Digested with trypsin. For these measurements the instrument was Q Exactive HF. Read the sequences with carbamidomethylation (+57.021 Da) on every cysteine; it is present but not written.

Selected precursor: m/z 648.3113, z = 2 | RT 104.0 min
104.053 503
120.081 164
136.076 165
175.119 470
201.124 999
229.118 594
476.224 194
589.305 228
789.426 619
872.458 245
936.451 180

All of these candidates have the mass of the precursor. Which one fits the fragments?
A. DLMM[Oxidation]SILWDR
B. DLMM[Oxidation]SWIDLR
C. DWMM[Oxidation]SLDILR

DLMM[Oxidation]SILWDR, labeled A. In terms of matched b and y ions, the counts are 6 for A, 4 for B and 1 for C.

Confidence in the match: secure
Ion assignments: Imm-M 104.053, y1 175.119, a2 201.124, b2 229.118, y3 476.224, y4 589.305, y6 789.426, y7-CH4SO 872.458, y7 936.451